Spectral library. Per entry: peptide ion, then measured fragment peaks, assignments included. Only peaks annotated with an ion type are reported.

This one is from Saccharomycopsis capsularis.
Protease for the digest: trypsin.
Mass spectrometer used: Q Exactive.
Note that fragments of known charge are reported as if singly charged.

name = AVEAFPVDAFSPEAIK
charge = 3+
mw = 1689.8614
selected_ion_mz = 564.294
#mz	Rel. Int.	assignment
120.080	1000	immonium F
129.102	294	y(1)-H2O
130.086	148	y(1)-NH3
143.117	642	a(2)
147.112	274	y(1)
169.132	296	internal PV-CO
171.112	384	b(2)
191.117	88	internal AF-CO
197.128	111	internal PV
201.086	138	internal EA
201.122	145	internal VE-CO
207.112	55	internal FS-CO
215.101	105	internal VD
219.112	34	internal AF
227.101	97	internal PE
229.117	59	internal VE
235.108	80	internal FS
298.139	302	internal PEA
300.154	206	b(3)
312.154	273	internal PVD
313.676	35	y(6)-H2O++
314.132	60	internal SPE
331.232	54	y(3)
371.190	196	b(4)
383.191	70	internal PVDA
385.169	65	internal SPEA
490.263	64	a(5)
518.257	158	b(5)
557.326	379	y(5)
644.360	343	y(6)
791.426	219	y(7)
$$$$
Posterior probability: 0.99